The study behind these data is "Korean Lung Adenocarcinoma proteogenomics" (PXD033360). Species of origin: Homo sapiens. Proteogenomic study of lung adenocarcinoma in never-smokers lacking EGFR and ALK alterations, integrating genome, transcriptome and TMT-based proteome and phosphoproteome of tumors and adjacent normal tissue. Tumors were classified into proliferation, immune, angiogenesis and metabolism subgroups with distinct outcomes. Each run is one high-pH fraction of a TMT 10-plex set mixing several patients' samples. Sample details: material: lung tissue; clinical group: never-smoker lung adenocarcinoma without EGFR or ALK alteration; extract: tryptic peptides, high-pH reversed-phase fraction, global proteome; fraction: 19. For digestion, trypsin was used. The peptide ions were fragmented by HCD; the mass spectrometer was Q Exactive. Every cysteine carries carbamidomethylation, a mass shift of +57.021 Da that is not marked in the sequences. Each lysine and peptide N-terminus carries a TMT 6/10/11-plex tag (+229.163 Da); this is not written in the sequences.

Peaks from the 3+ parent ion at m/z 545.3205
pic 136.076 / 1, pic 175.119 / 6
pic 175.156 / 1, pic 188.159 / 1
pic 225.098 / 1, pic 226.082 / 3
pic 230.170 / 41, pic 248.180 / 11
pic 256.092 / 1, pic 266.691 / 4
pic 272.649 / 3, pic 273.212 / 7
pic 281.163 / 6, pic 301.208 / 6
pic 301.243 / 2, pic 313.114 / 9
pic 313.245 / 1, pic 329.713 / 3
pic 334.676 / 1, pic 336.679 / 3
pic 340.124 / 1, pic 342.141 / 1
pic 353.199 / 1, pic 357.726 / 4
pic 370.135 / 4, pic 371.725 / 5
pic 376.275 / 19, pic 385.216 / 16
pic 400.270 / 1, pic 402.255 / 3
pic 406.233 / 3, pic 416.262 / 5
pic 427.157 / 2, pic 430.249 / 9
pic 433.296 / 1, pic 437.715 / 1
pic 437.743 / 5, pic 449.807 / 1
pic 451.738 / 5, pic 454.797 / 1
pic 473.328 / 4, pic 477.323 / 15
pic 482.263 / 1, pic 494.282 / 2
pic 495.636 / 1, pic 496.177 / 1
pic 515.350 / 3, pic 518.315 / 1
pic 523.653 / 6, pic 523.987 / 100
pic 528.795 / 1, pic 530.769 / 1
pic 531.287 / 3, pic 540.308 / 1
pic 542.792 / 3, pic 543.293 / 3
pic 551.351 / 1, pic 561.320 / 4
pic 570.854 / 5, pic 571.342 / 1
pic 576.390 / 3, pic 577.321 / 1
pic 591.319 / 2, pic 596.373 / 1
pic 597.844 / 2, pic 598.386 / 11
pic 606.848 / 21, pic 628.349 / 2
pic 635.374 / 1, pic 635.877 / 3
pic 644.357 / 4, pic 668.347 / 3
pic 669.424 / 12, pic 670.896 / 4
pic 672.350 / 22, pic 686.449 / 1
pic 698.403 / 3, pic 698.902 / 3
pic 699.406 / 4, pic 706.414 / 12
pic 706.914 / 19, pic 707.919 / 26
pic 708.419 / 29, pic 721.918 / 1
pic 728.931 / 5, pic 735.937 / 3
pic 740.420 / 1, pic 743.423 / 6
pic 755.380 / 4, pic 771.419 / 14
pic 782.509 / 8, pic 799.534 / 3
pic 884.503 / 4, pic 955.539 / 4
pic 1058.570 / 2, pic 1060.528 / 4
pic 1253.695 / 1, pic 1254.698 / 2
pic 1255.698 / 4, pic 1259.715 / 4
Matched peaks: tag ion (230.170), y2²⁺ (266.691), a1 (273.212), b1 (301.208), y1 (376.275), a2 (402.255), b2 (430.249), y2-NH3 (515.350), p-CH4SO³⁺ (523.987), a4 (644.357), b4 (672.350), y4-CH4SO (686.449), a5 (743.423), b5 (771.419), y5-CH4SO (799.534), b6 (884.503), b7 (955.539)
Sequence: AENQVLAM[Oxidation]RK
Reliability: confident
Molecular formula: C64[13C]8H126N18[15N]2O20S
Calculated monoisotopic mass: 1632.9387 Da
Error: +0.6 ppm
Cleavages seen: 8 of 9
Source protein: B-cell receptor-associated protein 31 (BCAP31, P51572)
Species: Homo sapiens
Measured neutral mass: 1632.940 Da
Order taken from the database: N3-Q4